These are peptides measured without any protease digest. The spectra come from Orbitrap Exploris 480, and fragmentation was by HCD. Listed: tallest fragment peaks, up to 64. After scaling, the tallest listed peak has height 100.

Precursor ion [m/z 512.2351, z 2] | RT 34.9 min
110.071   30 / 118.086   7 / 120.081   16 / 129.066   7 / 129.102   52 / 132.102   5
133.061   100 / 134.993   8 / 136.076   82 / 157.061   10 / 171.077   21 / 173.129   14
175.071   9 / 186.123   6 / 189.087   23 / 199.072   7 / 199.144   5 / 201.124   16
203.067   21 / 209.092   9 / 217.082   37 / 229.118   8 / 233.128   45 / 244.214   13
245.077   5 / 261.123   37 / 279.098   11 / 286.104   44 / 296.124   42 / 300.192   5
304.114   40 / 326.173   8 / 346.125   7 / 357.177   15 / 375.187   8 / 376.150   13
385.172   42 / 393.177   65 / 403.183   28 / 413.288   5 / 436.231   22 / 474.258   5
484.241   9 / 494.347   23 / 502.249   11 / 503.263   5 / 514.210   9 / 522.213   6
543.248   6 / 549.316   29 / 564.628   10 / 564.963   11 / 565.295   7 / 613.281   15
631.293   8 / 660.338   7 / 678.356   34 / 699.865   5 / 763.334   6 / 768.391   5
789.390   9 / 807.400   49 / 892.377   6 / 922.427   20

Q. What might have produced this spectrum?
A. SDTVVEPYN 99%

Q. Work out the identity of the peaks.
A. y(1) = 133.061; immonium Y = 136.076; int TV-CO = 173.129; a(2) = 175.071; int DT-CO = 189.087; int DT-H2O = 199.072; int VV = 199.144; int TV = 201.124; b(2) = 203.067; int DT = 217.082; int VE = 229.118; int PY-CO = 233.128; int PY = 261.123; y(2)-NH3 = 279.098; b(3)-H2O = 286.104; y(2) = 296.124; int TVV = 300.192; b(3) = 304.114; int VEP = 326.173; a(4) = 375.187; y(3)-NH3 = 376.150; b(4)-H2O = 385.172; y(3) = 393.177; b(4) = 403.183; a(5) = 474.258; b(5)-H2O = 484.241; b(5) = 502.249; b(6)-H2O = 613.281; b(6) = 631.293